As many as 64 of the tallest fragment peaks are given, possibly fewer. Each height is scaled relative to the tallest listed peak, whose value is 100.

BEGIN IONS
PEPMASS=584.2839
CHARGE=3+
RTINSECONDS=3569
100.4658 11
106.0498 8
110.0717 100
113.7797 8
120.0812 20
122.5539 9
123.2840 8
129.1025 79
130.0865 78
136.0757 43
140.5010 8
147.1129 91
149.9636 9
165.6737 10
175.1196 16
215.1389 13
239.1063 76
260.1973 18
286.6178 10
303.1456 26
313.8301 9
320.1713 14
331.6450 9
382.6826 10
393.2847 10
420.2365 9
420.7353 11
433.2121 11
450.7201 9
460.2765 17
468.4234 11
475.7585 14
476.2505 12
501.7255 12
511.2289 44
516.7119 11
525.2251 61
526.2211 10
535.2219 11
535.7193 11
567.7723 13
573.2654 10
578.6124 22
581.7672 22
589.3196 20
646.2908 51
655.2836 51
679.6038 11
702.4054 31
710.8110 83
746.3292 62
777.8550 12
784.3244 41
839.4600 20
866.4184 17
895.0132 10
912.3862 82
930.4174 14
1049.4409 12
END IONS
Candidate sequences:
1) YRYGDEQHLEEALK [0.99]
Mods: none
Elemental formula: C77H115N21O26
Explained intensity: 68%
Bond coverage: 10 of 13
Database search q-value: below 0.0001
Precursor neutral mass: 1749.830 Da
Order not shown by the fragments: Y1-R2, Y3-D5
Marked peaks:
y1 147.1129
y2 260.1973
y4 460.2765
y5 589.3196
y6 702.4054
y7 839.4600
y7^2+ 420.2365
b2 320.1713
b5 655.2836
b6 784.3244
b7 912.3862
b8 1049.4409
b8^2+ 525.2251
b9^2+ 581.7672
b10^2+ 646.2908
b11^2+ 710.8110
b12^2+ 746.3292
y1-H2O 129.1025
y1-NH3 130.0865
b2-NH3 303.1456
b8-NH3^2+ 516.7119
precursor-NH3^3+ 578.6124
H immonium 110.0717
Y immonium 136.0757

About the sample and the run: Experimental condition: organism: Arabidopsis thaliana; strain: Col-0; material: purified chloroplasts from rosette leaves; time: about 9 weeks after sowing; medium: potting mix, short day (10 h light); extract: PreOmics iST lysis, S-trap tryptic digest. The proteins underwent trypsin digestion. Fragment spectra were generated by HCD and measured on Q Exactive HF.